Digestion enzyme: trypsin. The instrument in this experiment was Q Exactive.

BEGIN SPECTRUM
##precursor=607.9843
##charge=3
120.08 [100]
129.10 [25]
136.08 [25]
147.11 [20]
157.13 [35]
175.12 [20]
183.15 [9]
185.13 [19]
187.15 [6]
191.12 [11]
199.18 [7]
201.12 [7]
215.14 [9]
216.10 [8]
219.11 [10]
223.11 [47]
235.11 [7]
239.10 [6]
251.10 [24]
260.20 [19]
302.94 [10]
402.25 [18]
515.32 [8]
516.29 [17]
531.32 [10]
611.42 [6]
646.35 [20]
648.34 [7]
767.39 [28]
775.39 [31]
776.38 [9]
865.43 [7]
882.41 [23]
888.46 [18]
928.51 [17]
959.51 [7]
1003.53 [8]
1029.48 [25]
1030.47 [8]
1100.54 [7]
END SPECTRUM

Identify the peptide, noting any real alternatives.
SYLANVSQAIEDGVDIK (near certain)

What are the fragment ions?
mz,ion
147.11,y1
260.20,y2
531.32,y5
646.35,y6
775.39,y7
888.46,y8
959.51,y9
251.10,b2
648.34,b6
129.10,y1-H2O
223.11,a2
136.08,Imm-Y

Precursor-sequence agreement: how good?
The error is +8.5 ppm relative to the theoretical m/z of 607.9791.